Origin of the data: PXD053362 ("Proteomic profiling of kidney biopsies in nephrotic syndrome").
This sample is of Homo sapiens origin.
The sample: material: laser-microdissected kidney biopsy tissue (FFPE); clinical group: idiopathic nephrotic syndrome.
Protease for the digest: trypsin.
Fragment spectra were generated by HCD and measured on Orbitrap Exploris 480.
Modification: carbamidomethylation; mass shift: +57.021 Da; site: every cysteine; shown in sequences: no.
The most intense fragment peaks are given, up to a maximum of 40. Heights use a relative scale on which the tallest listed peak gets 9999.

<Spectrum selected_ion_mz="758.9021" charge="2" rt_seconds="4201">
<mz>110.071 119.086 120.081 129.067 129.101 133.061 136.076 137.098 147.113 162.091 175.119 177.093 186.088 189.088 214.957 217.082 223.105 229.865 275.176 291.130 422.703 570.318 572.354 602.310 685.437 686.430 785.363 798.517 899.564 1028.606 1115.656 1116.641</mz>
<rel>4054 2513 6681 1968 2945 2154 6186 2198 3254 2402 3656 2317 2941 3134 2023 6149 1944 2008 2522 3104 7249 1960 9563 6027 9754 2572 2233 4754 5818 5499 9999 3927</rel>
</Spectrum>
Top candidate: SEGQSETILGGLGLR
Posterior probability: 99%
Modifications: none | Formula: C63H109N19O24 | Calculated monoisotopic mass: 1515.7893 Da | Error: +0.2 ppm | Bond coverage: 8 of 14 | From protein: Aldo-keto reductase family 7 member A3 (AKR7A3, O95154) | Location: 50-64 | Species: Homo sapiens | Measured neutral mass: 1515.790 Da | Order taken from the database: S1-E2, G3-Q4, G10-L14
Fragment assignments: 175.119 -> y1+, 186.088 -> internal GQ, 189.088 -> a2+, 217.082 -> b2+, 572.354 -> y6+, 685.437 -> y7+, 798.517 -> y8+, 899.564 -> y9+, 1028.606 -> y10+, 1115.656 -> y11+